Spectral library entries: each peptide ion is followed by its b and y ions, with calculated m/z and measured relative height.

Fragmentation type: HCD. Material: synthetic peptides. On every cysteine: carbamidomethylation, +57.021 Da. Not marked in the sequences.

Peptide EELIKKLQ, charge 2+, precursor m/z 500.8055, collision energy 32
• 147.08 | 490 [y1]
• 259.09 | 639 [b2]
• 260.16 | 180 [y2]
• 315.22 | 60 [y5²⁺]
• 371.76 | 360 [y6²⁺]
• 372.18 | 240 [b3]
• 388.26 | 340 [y3]
• 427.77 | 80 [b7²⁺]
• 436.28 | 180 [y7²⁺]
• 516.35 | 999 [y4]
• 629.43 | 509 [y5]
• 741.45 | 60 [b6]
• 742.52 | 300 [y6]
• 854.53 | 80 [b7]

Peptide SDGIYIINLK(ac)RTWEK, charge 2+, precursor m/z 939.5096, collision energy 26
• 147.11 | 100 [y1]
• 260.09 | 120 [b3]
• 373.17 | 130 [b4]
• 536.24 | 260 [b5]
• 649.32 | 280 [b6]
• 719.38 | 120 [y5]
• 753.43 | 559 [y11²⁺]
• 838.48 | 999 [y13²⁺]
• 889.49 | 90 [y6]
• 1002.57 | 90 [y7]
• 1116.62 | 569 [y8]
• 1229.70 | 559 [y9]
• 1342.78 | 130 [y10]
• 1505.85 | 270 [y11]

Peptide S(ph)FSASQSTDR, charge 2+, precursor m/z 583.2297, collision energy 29
• 175.12 | 240 [y1]
• 290.15 | 60 [y2]
• 315.07 | 160 [b2]
• 391.19 | 60 [y3]
• 402.11 | 80 [b3]
• 478.23 | 340 [y4]
• 606.28 | 280 [y5]
• 693.32 | 999 [y6]
• 764.35 | 519 [y7]
• 851.39 | 519 [y8]

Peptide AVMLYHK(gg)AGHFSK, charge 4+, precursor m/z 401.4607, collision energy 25
• 147.11 | 50 [y1]
• 171.11 | 220 [b2]
• 234.14 | 80 [y2]
• 259.64 | 10 [y4²⁺]
• 323.67 | 20 [y6²⁺]
• 342.51 | 30 [y8³⁺]
• 381.21 | 70 [y3]
• 396.87 | 80 [y9³⁺]
• 434.56 | 210 [y10³⁺]
• 444.74 | 70 [y7²⁺]
• 457.23 | 20 [b11³⁺]
• 478.24 | 799 [y11³⁺]
• 479.25 | 60 [b7²⁺]
• 511.27 | 50 [y12³⁺]
• 513.27 | 420 [y8²⁺]
• 518.27 | 40 [y4]
• 543.28 | 60 [b9²⁺]
• 575.29 | 100 [y5]
• 594.80 | 999 [y9²⁺]
• 646.33 | 120 [y6]
• 651.34 | 889 [y10²⁺]
• 716.86 | 180 [y11²⁺]
• 888.47 | 110 [y7]
• 1025.53 | 20 [y8]

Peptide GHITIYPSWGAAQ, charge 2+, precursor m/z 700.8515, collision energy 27
• 147.08 | 999 [y1]
• 195.09 | 140 [b2]
• 218.11 | 849 [y2]
• 289.15 | 100 [y3]
• 308.17 | 150 [b3]
• 346.17 | 170 [y4]
• 391.71 | 20 [b7²⁺]
• 409.22 | 150 [b4]
• 435.23 | 30 [b8²⁺]
• 522.30 | 290 [b5]
• 528.27 | 30 [b9²⁺]
• 532.25 | 160 [y5]
• 556.78 | 370 [b10²⁺]
• 592.30 | 150 [b11²⁺]
• 619.28 | 40 [y6]
• 627.82 | 40 [b12²⁺]
• 685.37 | 789 [b6]
• 716.34 | 500 [y7]
• 782.42 | 40 [b7]
• 869.45 | 120 [b8]
• 879.40 | 180 [y8]
• 1055.53 | 140 [b9]
• 1112.55 | 120 [b10]
• 1183.59 | 310 [b11]
• 1254.63 | 320 [b12]

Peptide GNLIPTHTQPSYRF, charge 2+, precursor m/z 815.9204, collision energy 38
• 166.09 | 50 [y1]
• 172.07 | 999 [b2]
• 285.16 | 679 [b3]
• 518.25 | 50 [y8²⁺]
• 617.30 | 60 [y10²⁺]
• 669.34 | 330 [y5]
• 673.85 | 40 [y11²⁺]
• 797.39 | 130 [y6]
• 898.44 | 220 [y7]
• 1035.50 | 80 [y8]
• 1136.55 | 60 [y9]
• 1233.60 | 859 [y10]

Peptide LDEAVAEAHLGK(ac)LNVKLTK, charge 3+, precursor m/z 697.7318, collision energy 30
• 147.11 | 60 [y1]
• 229.12 | 589 [b2]
• 248.16 | 60 [y2]
• 358.16 | 240 [b3]
• 361.24 | 100 [y3]
• 429.20 | 250 [b4]
• 489.34 | 80 [y4]
• 528.27 | 60 [b5]
• 578.38 | 10 [y10²⁺]
• 588.41 | 30 [y5]
• 646.91 | 140 [y11²⁺]
• 682.42 | 210 [y12²⁺]
• 702.45 | 70 [y6]
• 746.95 | 190 [y13²⁺]
• 782.46 | 999 [y14²⁺]
• 815.53 | 50 [y7]
• 832.00 | 639 [y15²⁺]
• 865.98 | 20 [b16²⁺]
• 867.52 | 470 [y16²⁺]
• 932.04 | 470 [y17²⁺]
• 936.44 | 10 [b9]
• 985.64 | 20 [y8]
• 989.55 | 450 [y18²⁺]
• 1042.66 | 220 [y9]
• 1155.75 | 100 [y10]
• 1276.65 | 10 [b12]
• 1292.80 | 40 [y11]
• 1363.84 | 30 [y12]

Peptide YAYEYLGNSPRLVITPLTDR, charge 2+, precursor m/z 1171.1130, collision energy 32
• 175.12 | 999 [y1]
• 235.11 | 80 [b2]
• 290.15 | 30 [y2]
• 391.19 | 30 [y3]
• 398.17 | 40 [b3]
• 527.21 | 150 [b4]
• 601.33 | 200 [y5]
• 640.89 | 130 [y11²⁺]
• 657.81 | 20 [b11²⁺]
• 684.40 | 20 [y12²⁺]
• 690.28 | 40 [b5]
• 702.38 | 120 [y6]
• 769.94 | 40 [y14²⁺]
• 815.46 | 70 [y7]
• 908.01 | 280 [y16²⁺]
• 914.53 | 30 [y8]
• 1027.61 | 80 [y9]
• 1314.61 | 30 [b11]

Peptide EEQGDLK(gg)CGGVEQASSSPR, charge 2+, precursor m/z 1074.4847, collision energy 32
• 175.12 | 40 [y1]
• 259.09 | 20 [b2]
• 272.17 | 120 [y2]
• 359.20 | 100 [y3]
• 387.15 | 30 [b3]
• 446.24 | 100 [y4]
• 533.27 | 230 [y5]
• 559.20 | 70 [b5]
• 604.30 | 190 [y6]
• 644.29 | 30 [b11²⁺]
• 672.28 | 50 [b6]
• 732.36 | 200 [y7]
• 738.85 | 90 [y13²⁺]
• 795.39 | 40 [y14²⁺]
• 852.90 | 30 [y15²⁺]
• 861.41 | 280 [y8]
• 881.41 | 40 [y16²⁺]
• 914.42 | 70 [b7]
• 945.44 | 30 [y17²⁺]
• 960.47 | 100 [y9]
• 1017.50 | 220 [y10]
• 1234.55 | 999 [y12]
• 1416.61 | 10 [b12]
• 1476.69 | 330 [y13]
• 1589.77 | 90 [y14]
• 1704.80 | 30 [y15]
• 1761.82 | 30 [y16]

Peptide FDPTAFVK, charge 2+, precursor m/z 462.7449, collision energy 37
• 147.11 | 510 [y1]
• 246.18 | 489 [y2]
• 263.10 | 340 [b2]
• 331.70 | 553 [y6²⁺]
• 389.21 | 850 [y7²⁺]
• 393.25 | 500 [y3]
• 464.29 | 531 [y4]
• 532.24 | 138 [b5]
• 565.33 | 914 [y5]
• 662.39 | 999 [y6]
• 777.41 | 85 [y7]

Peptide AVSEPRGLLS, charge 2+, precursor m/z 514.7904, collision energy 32
• 106.05 | 60 [y1]
• 171.11 | 230 [b2]
• 219.13 | 30 [y2]
• 258.14 | 40 [b3]
• 321.70 | 10 [y6²⁺]
• 640.34 | 50 [b6]
• 642.39 | 509 [y6]
• 771.44 | 70 [y7]
• 810.45 | 120 [b8]
• 858.47 | 999 [y8]
• 923.53 | 60 [b9]
• 957.54 | 10 [y9]

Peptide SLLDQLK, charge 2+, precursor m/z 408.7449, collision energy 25
• 147.11 | 20 [y1]
• 201.12 | 280 [b2]
• 260.20 | 30 [y2]
• 308.69 | 30 [y5²⁺]
• 314.21 | 10 [b3]
• 365.23 | 30 [y6²⁺]
• 388.26 | 40 [y3]
• 503.28 | 190 [y4]
• 616.37 | 999 [y5]
• 729.45 | 20 [y6]